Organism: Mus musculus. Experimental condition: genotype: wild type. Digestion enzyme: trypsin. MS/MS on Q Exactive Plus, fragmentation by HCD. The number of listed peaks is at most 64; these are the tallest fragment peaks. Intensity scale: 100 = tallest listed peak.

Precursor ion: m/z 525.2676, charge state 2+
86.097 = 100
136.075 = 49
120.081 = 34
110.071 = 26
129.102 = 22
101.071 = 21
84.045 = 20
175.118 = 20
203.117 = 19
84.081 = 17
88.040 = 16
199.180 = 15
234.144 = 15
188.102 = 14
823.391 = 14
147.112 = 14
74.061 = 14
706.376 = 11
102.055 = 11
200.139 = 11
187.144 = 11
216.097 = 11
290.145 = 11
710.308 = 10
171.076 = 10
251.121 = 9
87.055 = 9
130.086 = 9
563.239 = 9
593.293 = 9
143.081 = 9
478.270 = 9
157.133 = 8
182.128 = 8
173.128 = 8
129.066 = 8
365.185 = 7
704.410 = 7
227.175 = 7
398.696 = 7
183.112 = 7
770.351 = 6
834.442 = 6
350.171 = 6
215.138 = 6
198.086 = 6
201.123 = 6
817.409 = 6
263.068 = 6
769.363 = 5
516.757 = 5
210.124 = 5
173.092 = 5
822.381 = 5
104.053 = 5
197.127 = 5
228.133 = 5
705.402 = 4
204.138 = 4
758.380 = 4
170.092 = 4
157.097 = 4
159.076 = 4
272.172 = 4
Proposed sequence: NTQLDLMSK
Estimated probability: 99%
Other possibilities: nothing close
Elemental formula: C43H76N12O16S; Calculated monoisotopic mass: 1048.5223 Da; Mass error: -1.6 ppm; Protein: Acylglycerol kinase, mitochondrial (Agk, Q9ESW4); Species: Mus musculus; Neutral mass: 1048.521 Da
Marked peaks: y1 (147.112) | y2 (234.144) | y3 (365.185) | y4 (478.270) | y5 (593.293) | y6 (706.376) | y7 (834.442) | b2 (216.097) | y1-H2O (129.102) | y1-NH3 (130.086) | y7-NH3 (817.409) | b2-H2O (198.086) | a1 (87.055) | a2 (188.102) | parent-NH3^2+ (516.757) | Imm-T (74.061) | Imm-Q-NH3 (84.045) | Imm-K-NH3 (84.081) | Imm-L/I (86.097) | Imm-D (88.040) | Imm-Q (101.071) | Imm-M (104.053)